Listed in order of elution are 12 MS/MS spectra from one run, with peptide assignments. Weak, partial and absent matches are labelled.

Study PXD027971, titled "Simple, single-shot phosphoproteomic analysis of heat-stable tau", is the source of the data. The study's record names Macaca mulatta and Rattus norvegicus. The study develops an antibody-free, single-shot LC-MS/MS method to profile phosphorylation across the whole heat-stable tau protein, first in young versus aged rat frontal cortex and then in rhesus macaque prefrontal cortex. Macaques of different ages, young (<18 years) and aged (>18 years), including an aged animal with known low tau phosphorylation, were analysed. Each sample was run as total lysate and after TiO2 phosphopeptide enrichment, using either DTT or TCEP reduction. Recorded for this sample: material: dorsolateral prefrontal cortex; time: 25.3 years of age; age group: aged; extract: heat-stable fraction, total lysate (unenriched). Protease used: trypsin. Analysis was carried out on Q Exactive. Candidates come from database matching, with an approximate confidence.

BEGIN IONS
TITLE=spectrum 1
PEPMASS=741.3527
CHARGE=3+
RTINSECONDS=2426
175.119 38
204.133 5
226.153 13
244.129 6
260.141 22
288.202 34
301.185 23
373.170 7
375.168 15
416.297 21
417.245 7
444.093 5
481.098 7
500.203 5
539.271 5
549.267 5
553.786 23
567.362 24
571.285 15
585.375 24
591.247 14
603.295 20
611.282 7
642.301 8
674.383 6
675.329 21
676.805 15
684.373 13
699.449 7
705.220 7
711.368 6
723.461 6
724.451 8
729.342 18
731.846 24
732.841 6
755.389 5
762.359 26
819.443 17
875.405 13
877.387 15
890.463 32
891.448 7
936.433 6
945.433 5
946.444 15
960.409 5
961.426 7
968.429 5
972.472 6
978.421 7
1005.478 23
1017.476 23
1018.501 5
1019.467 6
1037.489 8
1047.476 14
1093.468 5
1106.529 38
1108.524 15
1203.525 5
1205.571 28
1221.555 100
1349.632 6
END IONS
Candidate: KGEGTTATEAAPATGSKPDEPGK + a sodium ion in place of a proton (+21.982 Da) (site open), tentative
Peaks accounted for:
204.13,y2
301.19,y3
373.17,internal ATEA
603.30,y12 2+
729.34,b8-NH3
875.41,b9
936.43,y9
945.43,y20-H2O 2+
946.44,b10
961.43,b20 2+
1017.48,b11
1019.47,y10-H2O
1037.49,y10
1047.48,y22 2+
1108.52,y11
1205.57,y12

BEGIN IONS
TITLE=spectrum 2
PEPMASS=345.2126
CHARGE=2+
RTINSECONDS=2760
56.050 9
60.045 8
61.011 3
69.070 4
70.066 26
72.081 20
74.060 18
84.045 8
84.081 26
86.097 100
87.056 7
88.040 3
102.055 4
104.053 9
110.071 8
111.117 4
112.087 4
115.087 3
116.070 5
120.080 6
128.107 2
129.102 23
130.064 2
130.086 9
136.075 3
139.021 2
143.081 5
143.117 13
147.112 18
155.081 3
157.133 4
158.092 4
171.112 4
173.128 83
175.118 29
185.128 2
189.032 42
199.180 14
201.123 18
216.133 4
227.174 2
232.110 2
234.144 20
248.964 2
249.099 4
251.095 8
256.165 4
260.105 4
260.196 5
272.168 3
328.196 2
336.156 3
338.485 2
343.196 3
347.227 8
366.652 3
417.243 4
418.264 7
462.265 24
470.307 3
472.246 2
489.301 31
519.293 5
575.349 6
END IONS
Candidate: SLAALSK, good
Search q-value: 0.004 | Stretches of unproven order: S1-L2
Peaks accounted for:
60.05,a1
84.08,imm K-NH3
86.10,imm L/I
115.09,internal AA-CO
129.10,y1-H2O
130.09,y1-NH3
143.08,internal AA
147.11,y1
157.13,internal LA-CO
173.13,a2
185.13,internal LA
201.12,b2
216.13,y2-H2O
234.14,y2
256.17,internal LAA
343.20,b4
347.23,y3
418.26,y4
489.30,y5

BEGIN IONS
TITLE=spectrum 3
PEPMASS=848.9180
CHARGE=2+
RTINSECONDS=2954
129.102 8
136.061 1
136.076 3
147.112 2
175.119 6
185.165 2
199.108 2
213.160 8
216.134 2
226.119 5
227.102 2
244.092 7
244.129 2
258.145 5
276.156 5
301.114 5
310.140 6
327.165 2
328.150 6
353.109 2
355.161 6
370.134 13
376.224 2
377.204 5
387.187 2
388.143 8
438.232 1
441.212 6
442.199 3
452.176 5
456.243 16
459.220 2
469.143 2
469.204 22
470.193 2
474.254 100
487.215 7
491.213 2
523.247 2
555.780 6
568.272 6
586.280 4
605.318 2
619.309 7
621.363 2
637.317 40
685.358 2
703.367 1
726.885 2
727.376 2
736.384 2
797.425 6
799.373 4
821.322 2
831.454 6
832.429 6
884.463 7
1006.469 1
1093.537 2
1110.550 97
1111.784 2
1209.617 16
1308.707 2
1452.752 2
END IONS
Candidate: DQGSVVPESPKDQGPR with an M+1 precursor, firm
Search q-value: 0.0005 | Stretches of unproven order: D1-Q2, P7-E8, P10-P15
Peaks accounted for:
175.12,y1
199.11,internal PE-CO
216.13,internal KD-CO
227.10,internal PE
244.09,b2
244.13,internal KD
301.11,b3
370.13,b4-H2O
388.14,b4
459.22,a5
469.20,b5-H2O
470.19,b5-NH3
487.22,b5
555.78,y10 2+
568.27,b6-H2O
586.28,b6
605.32,y11 2+
726.89,y14 2+
797.43,y7
884.46,y8
1093.54,y10-NH3
1110.55,y10
1209.62,y11
1308.71,y12
1452.75,y14

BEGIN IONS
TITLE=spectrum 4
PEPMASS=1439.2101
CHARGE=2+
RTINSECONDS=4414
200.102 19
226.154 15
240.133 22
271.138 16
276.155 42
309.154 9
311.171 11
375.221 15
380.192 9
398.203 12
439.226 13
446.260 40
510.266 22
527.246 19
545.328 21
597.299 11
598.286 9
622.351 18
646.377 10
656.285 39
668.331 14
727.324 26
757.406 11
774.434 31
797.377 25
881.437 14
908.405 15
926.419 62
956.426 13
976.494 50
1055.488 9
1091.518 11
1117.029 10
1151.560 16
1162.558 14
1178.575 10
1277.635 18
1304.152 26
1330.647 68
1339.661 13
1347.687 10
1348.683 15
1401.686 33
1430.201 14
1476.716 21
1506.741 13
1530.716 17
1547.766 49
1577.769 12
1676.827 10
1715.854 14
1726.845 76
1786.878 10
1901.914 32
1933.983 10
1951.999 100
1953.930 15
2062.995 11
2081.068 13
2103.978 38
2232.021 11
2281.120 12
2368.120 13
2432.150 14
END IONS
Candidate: AQAPAASAEEPKPVEAPAAN(deam)SDQTVAVKE, firm
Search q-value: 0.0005 | Stretches of unproven order: A1-Q2, P4-A5, P11-K12, P13-V14, P17-A18, S21-D22, K28-E29
Peaks accounted for:
200.10,b2
226.15,internal PK
240.13,internal APA
271.14,b3
276.16,y2
311.17,internal APAA
375.22,y3
398.20,internal PAASA
439.23,b5
446.26,y4
510.27,b6
527.25,internal PAASAE
545.33,y5
597.30,b7
622.35,internal PKPVEA
646.38,y6
668.33,b8
757.41,y7-NH3
774.43,y7
797.38,b9
908.41,b10-H2O
926.42,b10
976.49,y9
1091.52,y10
1151.56,b12
1162.56,y11
1304.15,y26 2+
1330.65,y13
1339.66,y27 2+
1347.69,b14
1348.68,b14 M+1
1401.69,y14
1430.20,precursor-H2O 2+
1476.72,b15
1530.72,y15
1547.77,b16
1715.85,b18
1726.85,y17
1786.88,b19
1901.91,b20
1933.98,y19-H2O
1952.00,y19
2063.00,y20-H2O
2103.98,b22
2232.02,b23
2281.12,y22
2368.12,y23
2432.15,b25

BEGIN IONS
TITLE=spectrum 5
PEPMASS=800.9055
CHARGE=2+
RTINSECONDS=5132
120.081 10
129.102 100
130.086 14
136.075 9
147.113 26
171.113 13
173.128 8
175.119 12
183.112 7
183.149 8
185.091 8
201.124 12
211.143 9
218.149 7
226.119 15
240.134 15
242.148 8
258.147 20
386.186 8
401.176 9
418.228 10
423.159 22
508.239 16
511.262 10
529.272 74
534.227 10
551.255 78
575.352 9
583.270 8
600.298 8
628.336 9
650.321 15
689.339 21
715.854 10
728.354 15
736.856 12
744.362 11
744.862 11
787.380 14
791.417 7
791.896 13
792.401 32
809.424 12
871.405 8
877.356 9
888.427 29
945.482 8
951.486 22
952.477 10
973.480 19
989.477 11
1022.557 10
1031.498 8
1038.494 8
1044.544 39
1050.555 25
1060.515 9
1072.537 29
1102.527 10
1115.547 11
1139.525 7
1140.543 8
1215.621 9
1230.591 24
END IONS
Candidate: unidentified

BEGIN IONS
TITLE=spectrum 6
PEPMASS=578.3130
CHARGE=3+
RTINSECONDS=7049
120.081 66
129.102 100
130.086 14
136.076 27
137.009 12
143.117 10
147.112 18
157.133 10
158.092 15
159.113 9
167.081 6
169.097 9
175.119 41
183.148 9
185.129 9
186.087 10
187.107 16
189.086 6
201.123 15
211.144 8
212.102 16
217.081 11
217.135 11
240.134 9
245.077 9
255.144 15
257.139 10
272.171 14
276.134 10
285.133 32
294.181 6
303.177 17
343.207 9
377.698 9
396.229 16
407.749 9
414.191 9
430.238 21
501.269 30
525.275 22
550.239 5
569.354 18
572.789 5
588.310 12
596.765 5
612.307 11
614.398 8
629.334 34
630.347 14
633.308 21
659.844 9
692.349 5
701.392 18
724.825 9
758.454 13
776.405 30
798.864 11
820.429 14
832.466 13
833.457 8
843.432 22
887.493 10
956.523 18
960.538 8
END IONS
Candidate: KFTPNPSAIFQASAPR with an M+1 precursor, firm
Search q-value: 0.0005 | Stretches of unproven order: K1-N5, P6-A8
Peaks accounted for:
120.08,imm F
158.09,y1-NH3
175.12,y1
255.14,y2-NH3
272.17,y2
343.21,y3
377.70,b7-H2O 2+
430.24,y4
501.27,y5
588.31,b5
612.31,y6-NH3
629.33,y6
776.41,y7
843.43,b8
956.52,b9

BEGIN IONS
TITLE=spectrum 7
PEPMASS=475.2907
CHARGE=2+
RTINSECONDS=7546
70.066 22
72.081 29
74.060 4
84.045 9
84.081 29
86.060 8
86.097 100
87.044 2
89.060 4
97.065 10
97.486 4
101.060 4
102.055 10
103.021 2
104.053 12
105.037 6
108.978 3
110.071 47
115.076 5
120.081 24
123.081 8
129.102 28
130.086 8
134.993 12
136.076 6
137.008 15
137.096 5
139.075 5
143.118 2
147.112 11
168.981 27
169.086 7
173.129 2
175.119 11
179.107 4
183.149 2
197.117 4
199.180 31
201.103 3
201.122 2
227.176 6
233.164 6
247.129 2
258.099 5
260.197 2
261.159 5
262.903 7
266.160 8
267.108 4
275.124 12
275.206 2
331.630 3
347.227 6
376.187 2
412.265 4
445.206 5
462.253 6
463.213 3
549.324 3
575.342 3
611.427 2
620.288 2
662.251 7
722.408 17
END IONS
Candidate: LIFIDSIK with an M+1 precursor, good
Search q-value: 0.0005 | Stretches of unproven order: none
Peaks accounted for:
84.08,imm K-NH3
86.10,imm L/I
120.08,imm F
129.10,y1-H2O
130.09,y1-NH3
147.11,y1
199.18,a2
227.18,b2
260.20,y2
347.23,y3
376.19,internal FID
462.25,y4
575.34,y5
722.41,y6

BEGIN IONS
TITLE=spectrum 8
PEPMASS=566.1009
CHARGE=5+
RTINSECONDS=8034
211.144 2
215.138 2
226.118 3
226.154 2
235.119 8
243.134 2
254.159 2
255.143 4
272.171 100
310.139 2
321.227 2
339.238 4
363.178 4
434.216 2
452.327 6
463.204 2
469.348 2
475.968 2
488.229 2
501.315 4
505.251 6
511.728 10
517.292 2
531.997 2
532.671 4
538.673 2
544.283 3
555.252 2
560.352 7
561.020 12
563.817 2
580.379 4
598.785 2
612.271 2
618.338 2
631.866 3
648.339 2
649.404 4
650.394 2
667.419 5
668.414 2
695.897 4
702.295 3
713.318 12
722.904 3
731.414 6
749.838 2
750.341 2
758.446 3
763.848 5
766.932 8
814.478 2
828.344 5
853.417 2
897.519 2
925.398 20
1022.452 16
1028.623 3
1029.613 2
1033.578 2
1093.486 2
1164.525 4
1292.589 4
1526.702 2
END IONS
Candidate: KPLLQSFTLPHQAAPPDTGPGERDPR with an M+1 precursor, firm
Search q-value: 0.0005 | Stretches of unproven order: K1-P2, T8-L9, P10-H11, P16-D24, P25-R26
Peaks accounted for:
211.14,internal PL
215.14,internal TL
226.15,b2
235.12,internal PH
254.16,y2-H2O
255.14,y2-NH3
272.17,y2
310.14,internal PPD
321.23,b3-H2O
339.24,b3
363.18,internal PHQ
434.22,internal PHQA
452.33,b4
505.25,internal PHQAA
555.25,internal PGERD
580.38,b5
598.79,y11 2+
631.87,b11 2+
649.40,b6-H2O
650.39,b6-NH3
667.42,b6
695.90,b12 2+
722.90,b13-NH3 2+
731.41,b13 2+
766.93,b14 2+
814.48,b7
897.52,b8-H2O
1028.62,b9

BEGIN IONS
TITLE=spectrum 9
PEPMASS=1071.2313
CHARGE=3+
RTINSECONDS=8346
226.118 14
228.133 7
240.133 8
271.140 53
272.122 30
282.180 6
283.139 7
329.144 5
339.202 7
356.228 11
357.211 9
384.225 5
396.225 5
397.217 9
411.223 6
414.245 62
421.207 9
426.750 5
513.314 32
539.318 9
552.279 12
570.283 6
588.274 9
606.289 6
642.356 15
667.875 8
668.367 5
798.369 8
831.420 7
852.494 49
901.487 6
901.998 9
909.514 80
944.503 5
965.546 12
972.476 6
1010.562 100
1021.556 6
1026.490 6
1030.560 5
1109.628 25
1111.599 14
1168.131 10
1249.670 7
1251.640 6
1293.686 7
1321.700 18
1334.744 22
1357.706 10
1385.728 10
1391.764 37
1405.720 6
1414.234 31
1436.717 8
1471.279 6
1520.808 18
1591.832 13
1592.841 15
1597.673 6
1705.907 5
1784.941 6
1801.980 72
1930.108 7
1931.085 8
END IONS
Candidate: GVNIGGAGSYIYEKPLAEGPQVTGPIEVPAAR with an M+1 precursor, good
Protein match: Cysteine-rich protein 2 (CRIP2, A0A1D5QHS1) | Taxon: Macaca mulatta | Stretches of unproven order: G1-N3, G6-A7, G8-S9, Y12-E13, P15-L16, P20-Q21, P25-I26, P29-R32
Peaks accounted for:
226.12,internal PQ
228.13,internal NI
240.13,internal PAA
271.14,b3
282.18,internal PLA
283.14,internal GPQ
339.20,internal VPAA
356.23,a4
384.23,b4
397.22,y4-NH3
411.22,internal PLAE
414.25,y4
421.21,internal YEK
426.75,y8 2+
513.31,y5
552.28,b7-NH3
642.36,y6
667.88,y13 2+
852.49,y8
901.49,y18 2+
909.51,y9
965.55,y19 2+
972.48,b11-NH3
1010.56,y10
1021.56,y20-NH3 2+
1109.63,y11
1111.60,y21 2+
1168.13,y22 2+
1249.67,y23 2+
1321.70,y25 2+
1334.74,y13
1385.73,y27 2+
1391.76,y14
1405.72,y28-NH3 2+
1414.23,y28 2+
1520.81,y15
1591.83,y16
1592.84,y16 M+1
1784.94,y18-NH3
1801.98,y18

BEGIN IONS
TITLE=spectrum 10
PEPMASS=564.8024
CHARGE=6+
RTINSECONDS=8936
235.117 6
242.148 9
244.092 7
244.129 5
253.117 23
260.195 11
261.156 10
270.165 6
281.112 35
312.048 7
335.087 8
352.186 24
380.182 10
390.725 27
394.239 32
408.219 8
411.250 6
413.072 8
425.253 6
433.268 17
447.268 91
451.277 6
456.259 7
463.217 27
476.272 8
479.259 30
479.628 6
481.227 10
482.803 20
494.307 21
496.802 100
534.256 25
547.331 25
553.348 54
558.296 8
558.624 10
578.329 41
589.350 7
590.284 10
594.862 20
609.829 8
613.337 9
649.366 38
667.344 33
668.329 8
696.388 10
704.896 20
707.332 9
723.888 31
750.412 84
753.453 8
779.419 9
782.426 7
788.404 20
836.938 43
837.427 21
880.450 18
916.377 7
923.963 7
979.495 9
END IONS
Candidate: RRPTPATLVLTSDQSSPEIDEDRIPNPHLK with an M+1 precursor, good
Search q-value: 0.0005 | Protein match: Protein phosphatase 1 regulatory subunit 1A (EGK_03740, A0A8J8XGA7) | Taxon: Macaca mulatta | Stretches of unproven order: R1-T7, T11-D13, E21-N26, P27-H28, L29-K30
Peaks accounted for:
235.12,internal PH
244.09,internal DQ
260.20,y2
390.73,b7 2+
447.27,b8 2+
494.31,y4
496.80,b9 2+
553.35,b10 2+
558.30,y14 3+
594.86,b11-H2O 2+
609.83,y10 2+
667.34,y11 2+
696.39,b13-NH3 2+
704.90,b13 2+
723.89,y12 2+
788.40,y13 2+
836.94,y14 2+
880.45,y15 2+
923.96,y16 2+
979.50,y17-NH3 2+

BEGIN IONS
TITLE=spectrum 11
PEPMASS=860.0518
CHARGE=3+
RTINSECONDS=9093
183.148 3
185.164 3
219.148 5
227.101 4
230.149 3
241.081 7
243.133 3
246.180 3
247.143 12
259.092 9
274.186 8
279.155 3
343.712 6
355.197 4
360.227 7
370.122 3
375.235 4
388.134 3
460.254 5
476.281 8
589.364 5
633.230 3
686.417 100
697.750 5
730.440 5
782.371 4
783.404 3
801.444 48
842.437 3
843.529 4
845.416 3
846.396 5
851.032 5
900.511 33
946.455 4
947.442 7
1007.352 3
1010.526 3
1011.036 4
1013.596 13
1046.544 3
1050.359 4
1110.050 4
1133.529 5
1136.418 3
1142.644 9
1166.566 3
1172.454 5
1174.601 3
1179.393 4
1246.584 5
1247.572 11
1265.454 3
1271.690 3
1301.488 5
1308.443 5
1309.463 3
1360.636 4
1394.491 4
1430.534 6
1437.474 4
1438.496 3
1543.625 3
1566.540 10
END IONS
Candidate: not identified

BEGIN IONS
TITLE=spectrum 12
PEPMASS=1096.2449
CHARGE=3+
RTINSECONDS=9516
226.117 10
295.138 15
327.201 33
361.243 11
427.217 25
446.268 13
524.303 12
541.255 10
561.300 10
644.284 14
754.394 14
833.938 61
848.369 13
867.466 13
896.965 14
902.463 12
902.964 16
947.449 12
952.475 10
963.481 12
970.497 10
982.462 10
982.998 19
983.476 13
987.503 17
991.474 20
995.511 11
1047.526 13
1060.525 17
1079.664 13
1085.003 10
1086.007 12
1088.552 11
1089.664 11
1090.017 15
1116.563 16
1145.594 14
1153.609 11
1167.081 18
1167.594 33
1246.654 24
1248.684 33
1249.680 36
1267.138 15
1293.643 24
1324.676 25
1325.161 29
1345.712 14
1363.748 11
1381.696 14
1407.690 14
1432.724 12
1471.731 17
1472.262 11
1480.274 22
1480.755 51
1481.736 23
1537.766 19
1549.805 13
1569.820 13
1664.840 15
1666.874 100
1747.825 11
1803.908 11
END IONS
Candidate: IVNPTLDSLTLEWHPPSHPNGILTEYTLK with an M+1 precursor, firm
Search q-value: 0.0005 | Protein match: Neuronal cell adhesion molecule (NRCAM, F6V7H4) | Taxon: Macaca mulatta | Stretches of unproven order: I1-N3, P4-L6, S8-L9, L11-E12, P16-H18, P19-I22, T24-E25, T27-K29
Peaks accounted for:
327.20,b3
361.24,y3
427.22,internal PTLD
524.30,y4
754.39,y6
833.94,y15 2+
867.47,y7
902.46,y16 2+
902.96,y16 2+ M+1
995.51,y17 2+
1116.56,y19 2+
1167.08,y20 2+
1248.68,y11
1249.68,y11 M+1
1267.14,y22 2+
1324.68,y23 2+
1381.70,b25 2+
1471.73,y26-NH3 2+
1480.27,y26 2+
1569.82,y14
1666.87,y15
1803.91,y16